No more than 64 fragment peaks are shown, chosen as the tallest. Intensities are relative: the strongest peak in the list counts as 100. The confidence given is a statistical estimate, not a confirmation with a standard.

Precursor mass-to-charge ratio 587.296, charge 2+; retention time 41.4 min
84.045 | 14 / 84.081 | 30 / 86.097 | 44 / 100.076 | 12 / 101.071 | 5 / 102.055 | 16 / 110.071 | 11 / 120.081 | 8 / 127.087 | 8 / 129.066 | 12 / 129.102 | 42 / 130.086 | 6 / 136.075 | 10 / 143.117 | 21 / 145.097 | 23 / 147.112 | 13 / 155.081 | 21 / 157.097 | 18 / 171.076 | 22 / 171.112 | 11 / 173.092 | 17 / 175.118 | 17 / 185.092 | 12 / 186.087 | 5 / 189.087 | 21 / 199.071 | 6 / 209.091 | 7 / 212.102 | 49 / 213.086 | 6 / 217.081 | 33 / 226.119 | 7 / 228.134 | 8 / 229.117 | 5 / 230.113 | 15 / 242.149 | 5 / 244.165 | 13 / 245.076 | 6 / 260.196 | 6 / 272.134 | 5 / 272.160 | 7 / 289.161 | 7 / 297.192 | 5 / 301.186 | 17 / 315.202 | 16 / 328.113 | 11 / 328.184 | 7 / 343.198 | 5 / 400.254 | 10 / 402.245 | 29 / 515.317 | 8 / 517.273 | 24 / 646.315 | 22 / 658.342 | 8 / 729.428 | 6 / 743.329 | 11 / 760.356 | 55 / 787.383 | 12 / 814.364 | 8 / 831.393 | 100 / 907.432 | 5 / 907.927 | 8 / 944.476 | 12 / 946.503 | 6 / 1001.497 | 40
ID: ATGLANEDLNR
Conf.: 0.99
Modified residues: none; Molecular formula: C47H80N16O19; Cleavages seen: 9 of 10; Protein: Uncharacterized protein (MEDL_10751, A0A8S3QKQ5); Protein positions: 119-129; Species: Mytilus edulis; Observed mass: 1172.577 Da
Annotated peaks:
84.045  immonium E-H2O
86.097  immonium L/I
102.055  immonium E
143.117  internal GL-CO
145.097  a2
155.081  b2-H2O
171.112  internal GL
173.092  b2
175.118  y1
186.087  internal AN
212.102  b3-H2O
228.134  internal LN
229.117  internal DL
230.113  b3
242.149  internal GLA
245.076  internal ED
272.134  y2-NH3
272.160  internal TGL
289.161  y2
315.202  a4
343.198  b4
402.245  y3
517.273  y4
646.315  y5
743.329  y6-NH3
760.356  y6
814.364  y7-NH3
831.393  y7
944.476  y8
1001.497  y9
Probable co-eluting peptide: TDEPSPDDKEAENKEEEVGPK, 4+, precursor 586.52. Ions: y1 147.112, b2 217.081, y2 244.165, y3 301.186, y4 400.254, y6 658.342, y7 787.383

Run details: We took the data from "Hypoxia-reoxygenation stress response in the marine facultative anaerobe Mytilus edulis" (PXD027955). The sample is from Mytilus edulis. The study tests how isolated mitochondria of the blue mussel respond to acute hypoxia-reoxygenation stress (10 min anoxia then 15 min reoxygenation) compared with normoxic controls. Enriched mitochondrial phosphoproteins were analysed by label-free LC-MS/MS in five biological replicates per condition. The sample: material: digestive gland mitochondria; extract: phosphoprotein enrichment; treatment: hypoxia-reoxygenation (10 min anoxia, 15 min reoxygenation). The protease used was trypsin. Instrument: Q Exactive.